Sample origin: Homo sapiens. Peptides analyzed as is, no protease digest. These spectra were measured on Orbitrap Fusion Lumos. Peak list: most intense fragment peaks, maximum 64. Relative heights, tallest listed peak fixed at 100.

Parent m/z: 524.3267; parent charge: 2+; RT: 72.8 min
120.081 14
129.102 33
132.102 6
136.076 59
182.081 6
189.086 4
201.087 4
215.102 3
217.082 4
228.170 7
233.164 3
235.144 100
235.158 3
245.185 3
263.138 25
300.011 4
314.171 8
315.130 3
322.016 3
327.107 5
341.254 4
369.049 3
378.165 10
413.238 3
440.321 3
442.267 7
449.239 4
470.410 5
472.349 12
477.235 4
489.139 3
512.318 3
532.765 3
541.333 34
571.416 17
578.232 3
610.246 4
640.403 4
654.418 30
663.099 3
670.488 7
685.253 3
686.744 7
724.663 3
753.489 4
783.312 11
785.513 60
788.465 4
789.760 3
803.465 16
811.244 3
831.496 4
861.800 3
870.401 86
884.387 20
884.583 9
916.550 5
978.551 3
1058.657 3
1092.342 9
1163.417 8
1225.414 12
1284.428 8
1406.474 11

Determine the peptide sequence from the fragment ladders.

Precursor at m/z 524.3267 and 2+, hence neutral mass 1046.639 Da.

The y ladder begins at 19.018 (water plus a proton) and is read from the C-terminus:
y1 132.102: +113.084 = L/I
y2 245.185: +113.083 = L/I
y4 472.349: +227.164 = tentatively K + V, order unknown
y5 571.416: +99.067 = V
y6 670.488: +99.072 = V
y7 785.513: +115.025 = D
y8 884.583: +99.070 = V
The gap from the last y ion to the whole peptide (MH+) is 163.06, which corresponds to Y

b series, N-terminal residue first, counted from a proton (1.007):
b2 263.138: +262.131 = tentatively V + Y, order unknown
b3 378.165: +115.027 = D
b4 477.235: +99.070 = V
b? 803.465: +326.230 = a gap of unknown composition
b? 916.550: +113.085 = L/I
Final b -> MH+ less water: 113.09 = L/I

From these steps alone: YVDVV[227.164]LL. Each L may be isoleucine.

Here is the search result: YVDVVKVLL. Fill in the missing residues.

KV accounts for the 227.164 gap (calc. 227.163).
Calculated mass 1046.638 Da; observed 1046.639 Da.

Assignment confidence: firm
Annotated peaks: a2 = 235.144 | y7 = 785.513 | Imm-Y = 136.076 | b2 = 263.138 | y5 = 571.416 | b7 = 803.465 | y4 = 472.349 | b3 = 378.165 | y8 = 884.583 | int. VDV = 314.171 | int. DVVK = 442.267 | int. VK = 228.170 | y6 = 670.488 | y1 = 132.102 | b8 = 916.550 | b4 = 477.235 | a4 = 449.239 | int. KVL = 341.254 | int. VDVV = 413.238 | int. VD = 215.102 | y2 = 245.185 | int. VKVL = 440.321